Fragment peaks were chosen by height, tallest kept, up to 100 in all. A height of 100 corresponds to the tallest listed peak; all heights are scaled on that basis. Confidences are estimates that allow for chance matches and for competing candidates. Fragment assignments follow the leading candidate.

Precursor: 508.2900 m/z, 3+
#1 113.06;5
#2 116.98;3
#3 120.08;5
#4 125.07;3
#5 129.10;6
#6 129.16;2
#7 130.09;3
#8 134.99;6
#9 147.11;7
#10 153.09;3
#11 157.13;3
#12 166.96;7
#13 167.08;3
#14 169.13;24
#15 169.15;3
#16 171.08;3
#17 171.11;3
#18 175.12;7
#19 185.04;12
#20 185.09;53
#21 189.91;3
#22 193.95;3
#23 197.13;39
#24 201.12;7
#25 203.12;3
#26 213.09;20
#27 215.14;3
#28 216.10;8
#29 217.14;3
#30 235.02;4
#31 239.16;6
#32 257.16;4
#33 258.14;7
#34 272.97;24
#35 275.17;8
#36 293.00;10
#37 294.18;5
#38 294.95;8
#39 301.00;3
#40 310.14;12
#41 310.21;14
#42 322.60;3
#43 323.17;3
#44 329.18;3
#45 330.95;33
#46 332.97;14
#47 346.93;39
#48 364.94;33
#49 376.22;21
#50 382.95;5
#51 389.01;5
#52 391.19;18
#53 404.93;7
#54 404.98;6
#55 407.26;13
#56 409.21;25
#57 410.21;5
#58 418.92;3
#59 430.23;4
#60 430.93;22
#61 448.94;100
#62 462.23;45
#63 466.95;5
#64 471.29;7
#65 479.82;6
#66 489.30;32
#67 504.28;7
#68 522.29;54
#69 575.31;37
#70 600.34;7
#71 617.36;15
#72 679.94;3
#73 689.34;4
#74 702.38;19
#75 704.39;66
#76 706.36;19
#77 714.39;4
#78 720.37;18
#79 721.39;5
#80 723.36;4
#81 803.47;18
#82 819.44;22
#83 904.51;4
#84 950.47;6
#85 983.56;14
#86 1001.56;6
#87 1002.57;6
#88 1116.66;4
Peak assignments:
m/z 147.11: y1
m/z 275.17: y2
m/z 376.22: y3
m/z 489.30: y4
m/z 617.36: y5
m/z 704.39: y6
m/z 803.47: y7
m/z 904.51: y8
m/z 1001.56: y9
m/z 213.09: b2
m/z 310.14: b3
m/z 409.21: b4
m/z 522.29: b5
m/z 129.10: y1-H2O
m/z 130.09: y1-NH3
m/z 257.16: y2-H2O
m/z 258.14: y2-NH3
m/z 471.29: y4-H2O
m/z 600.34: y5-NH3
m/z 983.56: y9-H2O
m/z 391.19: b4-H2O
m/z 504.28: b5-H2O
m/z 702.38: b7-H2O
m/z 185.09: a2
m/z 294.18: internal-PPV
m/z 310.21: internal-PVL
m/z 329.18: internal-SQL
m/z 407.26: internal-PPVL
m/z 430.23: internal-SQLT
m/z 1002.57: y9 isotope
Candidate: DPPVLPTVSQLTQK 0.90
Formula: C68H115N17O22; Monoisotopic mass: 1521.8403 Da; Cleavages seen: 12 of 13; From protein: Speckle targeted PIP5K1A-regulated poly(A) polymerase (TUT1, Q9H6E5); Residues: 446-459; Observed mass: 1521.848 Da

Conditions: The analysed material came from Homo sapiens. Protease: trypsin. Fragmentation by HCD.